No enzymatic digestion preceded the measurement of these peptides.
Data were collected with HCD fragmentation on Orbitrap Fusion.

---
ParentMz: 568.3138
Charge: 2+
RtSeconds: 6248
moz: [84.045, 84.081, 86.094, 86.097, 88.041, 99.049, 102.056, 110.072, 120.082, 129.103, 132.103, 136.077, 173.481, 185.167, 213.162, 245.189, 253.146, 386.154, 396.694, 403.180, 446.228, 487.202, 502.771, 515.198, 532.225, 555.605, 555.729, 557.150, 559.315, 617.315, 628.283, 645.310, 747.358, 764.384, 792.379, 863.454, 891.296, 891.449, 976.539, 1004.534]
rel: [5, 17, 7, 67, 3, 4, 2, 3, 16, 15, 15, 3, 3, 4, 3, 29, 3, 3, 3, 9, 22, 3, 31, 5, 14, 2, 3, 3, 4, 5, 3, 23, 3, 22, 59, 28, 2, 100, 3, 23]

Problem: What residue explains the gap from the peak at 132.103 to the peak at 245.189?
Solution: Gap of 113.086 observed, consistent with residue mass 113.084 for leucine or isoleucine (L/I).

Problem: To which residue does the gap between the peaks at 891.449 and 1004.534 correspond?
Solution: The residue matching the gap of 113.085 is leucine or isoleucine (L/I), residue mass 113.084.

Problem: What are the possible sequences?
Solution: RMDELFVLI [confident, 99%]

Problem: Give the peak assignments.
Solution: imm(E-H2O) at 84.045, imm(L/I) at 86.097, imm(D) at 88.041, imm(E) at 102.056, imm(F) at 120.082, y(1) at 132.103, VL-CO internal at 185.167, VL internal at 213.162, y(2) at 245.189, b(3)-NH3 at 386.154, b(6) 2+ at 396.694, b(3) at 403.180, b(7) 2+ at 446.228, b(8) 2+ at 502.771, b(4)-NH3 at 515.198, b(4) at 532.225, p-H2O 2+ at 559.315, a(5) at 617.315, b(5)-NH3 at 628.283, b(5) at 645.310, a(6) at 764.384, b(6) at 792.379, a(7) at 863.454, b(7) at 891.449, a(8) at 976.539, b(8) at 1004.534

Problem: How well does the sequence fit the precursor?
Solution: The m/z calculates to 568.3126, so the error is +2.1 ppm.